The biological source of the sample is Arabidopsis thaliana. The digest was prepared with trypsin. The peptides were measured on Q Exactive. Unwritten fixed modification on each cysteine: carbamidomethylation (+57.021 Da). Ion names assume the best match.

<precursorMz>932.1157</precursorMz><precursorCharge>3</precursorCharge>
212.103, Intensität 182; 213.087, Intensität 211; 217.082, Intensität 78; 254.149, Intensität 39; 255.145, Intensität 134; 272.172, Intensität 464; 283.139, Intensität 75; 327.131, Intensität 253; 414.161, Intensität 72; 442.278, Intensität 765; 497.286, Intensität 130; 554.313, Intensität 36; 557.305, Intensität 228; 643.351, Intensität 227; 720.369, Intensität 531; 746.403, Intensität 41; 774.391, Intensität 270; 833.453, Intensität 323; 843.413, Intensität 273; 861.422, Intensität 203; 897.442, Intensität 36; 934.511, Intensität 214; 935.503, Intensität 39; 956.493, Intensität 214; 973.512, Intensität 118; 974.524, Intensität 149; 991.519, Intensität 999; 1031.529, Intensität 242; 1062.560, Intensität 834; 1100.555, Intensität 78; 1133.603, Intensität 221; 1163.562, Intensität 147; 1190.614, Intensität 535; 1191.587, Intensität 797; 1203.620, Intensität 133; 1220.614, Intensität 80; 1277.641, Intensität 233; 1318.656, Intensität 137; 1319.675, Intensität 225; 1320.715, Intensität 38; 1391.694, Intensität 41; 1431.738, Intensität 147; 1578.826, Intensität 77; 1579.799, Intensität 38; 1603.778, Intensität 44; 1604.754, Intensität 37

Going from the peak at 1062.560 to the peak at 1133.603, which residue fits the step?
Peak-to-peak difference 71.043; matches alanine (A), residue mass 71.037.

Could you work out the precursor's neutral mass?
2793.325 Da, i.e. (m/z − 1.00728) × 3.

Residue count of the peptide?
The peptide is 27 residues long.

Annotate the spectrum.
y2 +PR: 272.172
y4 +AV: 442.278
y5 +D: 557.305
y6 +Y: 720.369
y7 +L: 833.453
y8 +T: 934.511
y9 +G: 991.519
y10 +A: 1062.560
y11 +A: 1133.603
y12 +G: 1190.614
y13 +S: 1277.641
y14 +N: 1391.694
y16 +PD: 1603.778
b4: 497.286
b5 +G: 554.313
b7 +GY: 774.391
b8 +S: 861.422
b9 +I: 974.524
b10 +G: 1031.529
y2-NH3: 255.145
y9-H2O: 973.512
b8-H2O: 843.413
b9-H2O: 956.493
a7: 746.403
PD internal: 213.087
PDN internal: 327.131
PDNS internal: 414.161

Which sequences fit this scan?
IFVHGGYSIGCPDNSGAAGTLYDAVPR
Confidence in the match: almost certain

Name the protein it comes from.
Ephrin type-B receptor (At5g11700, F4JXY6), residues 316 to 342 (not unique: other genes encoding it, 1).

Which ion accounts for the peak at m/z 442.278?
m/z: 442.278 | Ion: y4 | Description: the last 4 residues (AVPR), charge 1+

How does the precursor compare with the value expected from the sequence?
The calculated m/z comes out at 932.1133, for an error of +2.6 ppm.